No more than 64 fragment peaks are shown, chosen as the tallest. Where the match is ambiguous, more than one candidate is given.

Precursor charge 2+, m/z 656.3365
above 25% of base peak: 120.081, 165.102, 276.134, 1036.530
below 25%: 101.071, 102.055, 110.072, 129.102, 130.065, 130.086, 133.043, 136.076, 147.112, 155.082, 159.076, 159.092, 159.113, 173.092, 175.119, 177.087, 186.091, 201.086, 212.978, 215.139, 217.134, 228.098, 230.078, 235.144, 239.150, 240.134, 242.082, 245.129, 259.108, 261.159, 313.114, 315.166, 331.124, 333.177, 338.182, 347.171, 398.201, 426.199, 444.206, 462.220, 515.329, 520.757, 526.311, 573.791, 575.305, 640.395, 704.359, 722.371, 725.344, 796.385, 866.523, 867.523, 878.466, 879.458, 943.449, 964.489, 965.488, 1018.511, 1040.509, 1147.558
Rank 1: FQASGVFLEGEK
Confidence: fairly confident, 90%
Modifications: none
Formula: C60H90N14O19
Mass error: +5.9 ppm
Matched intensity: 52%
Protein: Profilin (DPMN_048050, A0A9D4I3M4)
Protein positions: 63-74
Species: Dreissena polymorpha
Explained peaks: 147.112 = y1; 333.177 = y3; 462.220 = y4; 575.305 = y5; 722.371 = y6; 878.466 = y8; 965.488 = y9; 276.134 = b2; 347.171 = b3; 129.102 = y1-H2O; 130.086 = y1-NH3; 315.166 = y3-H2O; 444.206 = y4-H2O; 704.359 = y6-H2O; 573.791 = y11-H2O++; 259.108 = b2-NH3; 1018.511 = b10-H2O; 159.076 = int. AS; 261.159 = int. FL; 101.071 = Imm-Q; 102.055 = Imm-E; 120.081 = Imm-F

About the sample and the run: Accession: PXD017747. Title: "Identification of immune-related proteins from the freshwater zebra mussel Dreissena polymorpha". Sample origin: Dreissena polymorpha. Peptides were generated by digestion with trypsin. The mass spectrometer used for acquisition was Q Exactive HF.